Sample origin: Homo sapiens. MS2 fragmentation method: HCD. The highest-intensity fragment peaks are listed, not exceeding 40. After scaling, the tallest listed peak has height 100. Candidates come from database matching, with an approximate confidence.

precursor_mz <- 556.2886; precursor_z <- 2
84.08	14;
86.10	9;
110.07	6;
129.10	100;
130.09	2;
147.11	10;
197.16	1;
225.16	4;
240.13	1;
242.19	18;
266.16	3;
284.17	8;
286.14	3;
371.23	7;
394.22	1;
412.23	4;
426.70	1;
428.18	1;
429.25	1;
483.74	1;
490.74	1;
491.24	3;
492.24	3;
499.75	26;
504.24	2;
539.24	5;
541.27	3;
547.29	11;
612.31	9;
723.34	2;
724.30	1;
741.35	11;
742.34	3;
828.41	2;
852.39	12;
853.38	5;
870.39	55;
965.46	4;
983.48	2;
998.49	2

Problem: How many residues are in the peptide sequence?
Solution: The peptide has 9 residues.

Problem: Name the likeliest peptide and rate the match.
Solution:
#1 LKEEAEQHK, 0.99

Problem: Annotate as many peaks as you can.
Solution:
y1 +K 147.11
y2 +H 284.17
y3 +Q 412.23
y4 +E 541.27
y5 +A 612.31
y6 +E 741.35
y7 +E 870.39
y8 +K 998.49
y8^2 499.75
b2 +LK 242.19
b3 +E 371.23
b7 828.41
y1-18 129.10
y1-17 130.09
y2-18 266.16
y3-18 394.22
y6-18 723.34
y7-18 852.39
y7-18^2 426.70
y8-18^2 490.74
y8-17^2 491.24
b2-17 225.16
precursor-18^2 547.29
immonium K-17 84.08
immonium L/I 86.10
immonium H 110.07

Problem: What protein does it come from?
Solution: NF-kappa-B essential modulator (IKBKG, Q9Y6K9), residues 284 to 292.

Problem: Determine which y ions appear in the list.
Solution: y1, y2, y3, y4, y5, y6, y7 and y8.

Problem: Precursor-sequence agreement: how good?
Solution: The m/z calculates to 556.2907, so the error is -3.9 ppm.

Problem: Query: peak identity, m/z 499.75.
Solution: The annotation at m/z 499.75 is y8^2, which stands for the last 8 residues (KEEAEQHK), charge 2+.